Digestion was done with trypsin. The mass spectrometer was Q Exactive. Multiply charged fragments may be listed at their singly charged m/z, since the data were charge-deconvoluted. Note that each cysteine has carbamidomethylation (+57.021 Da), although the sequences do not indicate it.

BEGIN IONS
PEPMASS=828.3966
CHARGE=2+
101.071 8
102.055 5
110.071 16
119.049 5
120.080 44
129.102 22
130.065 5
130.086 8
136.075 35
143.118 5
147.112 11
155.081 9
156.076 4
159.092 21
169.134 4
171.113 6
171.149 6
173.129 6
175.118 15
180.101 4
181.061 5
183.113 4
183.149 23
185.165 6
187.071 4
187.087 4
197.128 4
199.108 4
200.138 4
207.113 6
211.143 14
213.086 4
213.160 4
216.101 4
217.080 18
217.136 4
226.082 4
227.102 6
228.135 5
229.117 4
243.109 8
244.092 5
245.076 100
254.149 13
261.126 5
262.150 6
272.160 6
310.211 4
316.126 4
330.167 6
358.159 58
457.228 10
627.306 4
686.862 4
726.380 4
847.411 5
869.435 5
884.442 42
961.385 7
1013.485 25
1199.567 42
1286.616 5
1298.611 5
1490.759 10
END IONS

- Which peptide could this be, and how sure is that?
  DELVWEGTSTYLSR
P(correct): 0.99

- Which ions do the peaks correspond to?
  E immonium at 102.055; Y immonium at 136.075; W immonium at 159.092; y1 at 175.118; internal LV-CO at 185.165; internal EG at 187.071; internal LV at 213.160; a2 at 217.080; b2 at 245.076; y2 at 262.150; internal WE at 316.126; a3 at 330.167; b3 at 358.159; b4 at 457.228; y6 at 726.380; y8 at 884.442; y9 at 1013.485; y10 at 1199.567

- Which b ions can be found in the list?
  b2, b3 and b4.